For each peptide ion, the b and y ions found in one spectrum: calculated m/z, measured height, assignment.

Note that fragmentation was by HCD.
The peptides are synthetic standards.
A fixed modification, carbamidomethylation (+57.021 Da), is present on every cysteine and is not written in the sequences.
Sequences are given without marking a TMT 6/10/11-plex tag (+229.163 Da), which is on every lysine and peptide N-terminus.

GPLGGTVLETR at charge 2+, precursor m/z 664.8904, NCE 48
peak 175.119 100 <y1>,
peak 276.167 71 <y2>,
peak 287.192 61 <b1>,
peak 384.244 10 <b2>,
peak 405.209 8 <y3>,
peak 497.328 28 <b3>,
peak 518.293 7 <y4>,
peak 554.350 23 <b4>,
peak 611.371 39 <b5>,
peak 617.362 6 <y5>,
peak 712.419 57 <b6>,
peak 775.431 3 <y7>,
peak 811.488 15 <b7>,
peak 832.452 9 <y8>,
peak 924.572 4 <b8>,
peak 945.536 3 <y9>,
peak 1042.589 3 <y10>

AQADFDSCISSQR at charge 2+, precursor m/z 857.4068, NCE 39
peak 175.119 58 <y1>,
peak 301.207 72 <b1>,
peak 303.178 11 <y2>,
peak 390.210 11 <y3>,
peak 429.266 58 <b2>,
peak 477.242 18 <y4>,
peak 500.303 22 <b3>,
peak 590.326 11 <y5>,
peak 615.330 82 <b4>,
peak 750.356 7 <y6>,
peak 762.398 13 <b5>,
peak 837.388 100 <y7>,
peak 877.425 47 <b6>,
peak 952.415 7 <y8>,
peak 964.457 16 <b7>,
peak 1099.484 36 <y9>,
peak 1124.488 16 <b8>,
peak 1214.511 7 <y10>,
peak 1237.572 4 <b9>,
peak 1285.548 9 <y11>,
peak 1324.604 2 <b10>,
peak 1413.606 6 <y12>,
peak 1539.695 3 <b12>

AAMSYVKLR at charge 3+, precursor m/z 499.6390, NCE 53
peak 175.119 91 <y1>,
peak 288.203 12 <y2>,
peak 301.207 75 <b1>,
peak 372.244 100 <b2>,
peak 503.285 45 <b3>,
peak 563.336 3 <y7 2+>,
peak 590.317 37 <b4>,
peak 645.461 2 <y3>,
peak 744.529 1 <y4>,
peak 753.380 7 <b5>,
peak 852.449 2 <b6>,
peak 907.593 1 <y5>,
peak 994.625 2 <y6>

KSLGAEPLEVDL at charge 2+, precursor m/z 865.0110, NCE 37
peak 132.102 3 <y1>,
peak 247.129 14 <y2>,
peak 522.826 100 <b6 2+>,
peak 571.353 98 <b7 2+>,
peak 587.428 12 <b1>,
peak 627.895 41 <b8 2+>,
peak 674.460 6 <b2>,
peak 685.377 2 <y6>,
peak 692.416 37 <b9 2+>,
peak 741.950 2 <b10 2+>,
peak 787.544 5 <b3>,
peak 799.464 5 <b11 2+>,
peak 844.566 8 <b4>,
peak 915.603 12 <b5>,
peak 1044.645 27 <b6>,
peak 1141.698 2 <b7>,
peak 1254.782 2 <b8>,
peak 1383.825 1 <b9>

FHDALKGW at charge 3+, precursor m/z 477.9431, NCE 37
peak 205.097 5 <y1>,
peak 257.652 38 <b2 2+>,
peak 262.119 4 <y2>,
peak 315.166 100 <b3 2+>,
peak 350.684 30 <b4 2+>,
peak 377.239 22 <b1>,
peak 514.298 15 <b2>,
peak 585.855 6 <b6 2+>,
peak 614.366 3 <b7 2+>,
peak 619.377 35 <y3>,
peak 629.324 23 <b3>,
peak 700.362 17 <b4>,
peak 732.461 15 <y4>,
peak 803.498 6 <y5>,
peak 813.446 3 <b5>,
peak 918.525 3 <y6>